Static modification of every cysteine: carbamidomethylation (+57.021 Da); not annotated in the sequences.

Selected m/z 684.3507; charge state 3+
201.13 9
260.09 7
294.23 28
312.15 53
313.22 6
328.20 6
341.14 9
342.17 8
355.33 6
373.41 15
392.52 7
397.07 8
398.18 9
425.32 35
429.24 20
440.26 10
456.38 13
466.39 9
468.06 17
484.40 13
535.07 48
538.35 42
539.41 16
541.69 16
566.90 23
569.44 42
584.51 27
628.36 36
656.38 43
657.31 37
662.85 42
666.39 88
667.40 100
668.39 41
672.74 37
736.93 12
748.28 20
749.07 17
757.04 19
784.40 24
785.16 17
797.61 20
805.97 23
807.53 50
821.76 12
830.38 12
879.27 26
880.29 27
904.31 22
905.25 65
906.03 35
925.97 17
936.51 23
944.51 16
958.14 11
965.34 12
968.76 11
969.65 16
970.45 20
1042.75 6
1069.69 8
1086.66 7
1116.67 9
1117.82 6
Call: LKLEAELGN(+0.98)M(+15.99)QGLVEDFK [moderate] / LKLEAELGNM(+15.99)Q(+0.98)GLVEDFK [very weak]
The doubt is over which residue is modified.
From protein: Keratin, type II cytoskeletal 8 (KRT8, P05787)
Residues: 159-176
Protein's organism: Homo sapiens
Assigned peaks (best match): 294.23 = y2, 538.35 = y4, 807.53 = y7, 541.69 = y9^2, 784.40 = y14^2, 905.25 = y16^2, 355.33 = b3, 484.40 = b4, 797.61 = b7, 1116.67 = b10, 466.39 = b4-H2O, 666.39 = b6-H2O, 667.40 = b6-NH3, 456.38 = a4, 969.65 = b9 or y17^2, 539.41 = y4 iso1, 668.39 = b6-NH3 iso1, 1117.82 = b10 iso1

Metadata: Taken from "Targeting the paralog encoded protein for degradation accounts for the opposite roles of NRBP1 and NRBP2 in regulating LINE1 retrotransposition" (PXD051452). Sample origin: Homo sapiens. The sample: strain: MCF-7; material: cells; extract: immunoprecipitate, in-gel trypsin digest. Digest: trypsin. Fragment m/z values are accurate only to about 0.5.